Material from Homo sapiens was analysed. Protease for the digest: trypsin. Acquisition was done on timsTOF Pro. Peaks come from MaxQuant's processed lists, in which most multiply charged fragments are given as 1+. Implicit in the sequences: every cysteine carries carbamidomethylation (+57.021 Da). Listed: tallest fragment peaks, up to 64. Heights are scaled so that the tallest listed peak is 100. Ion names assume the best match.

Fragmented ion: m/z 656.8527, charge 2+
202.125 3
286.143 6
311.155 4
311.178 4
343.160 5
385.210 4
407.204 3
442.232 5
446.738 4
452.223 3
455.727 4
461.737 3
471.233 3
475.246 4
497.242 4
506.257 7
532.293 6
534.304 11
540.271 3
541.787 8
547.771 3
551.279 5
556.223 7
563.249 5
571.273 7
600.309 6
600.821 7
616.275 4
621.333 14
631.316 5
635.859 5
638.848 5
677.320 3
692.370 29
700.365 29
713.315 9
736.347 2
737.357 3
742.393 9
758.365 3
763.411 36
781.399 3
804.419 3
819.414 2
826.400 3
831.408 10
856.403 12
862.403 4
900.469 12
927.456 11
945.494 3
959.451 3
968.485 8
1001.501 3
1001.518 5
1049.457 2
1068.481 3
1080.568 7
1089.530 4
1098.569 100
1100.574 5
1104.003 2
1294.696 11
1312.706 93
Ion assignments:
y10 1098.57
p 1312.71
y7 763.41
b7 692.37
b6 621.33
y8 900.47
y4 534.30
y10-H2O 1080.57
y11++ 600.31
b5-H2O 532.29
y9 1001.52
internal-PTHA 407.20
Possible peptides:
#1 LTPTHAASPVYR (99%)
PTMs: none | Elemental formula: C59H93N17O17 | Calculated mass: 1311.6935 Da | Error: -2.0 ppm | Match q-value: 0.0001 | From protein: Sorting nexin-33 (SNX33, Q8WV41) | Neutral mass: 1311.691 Da | Order taken from the database: P9-R12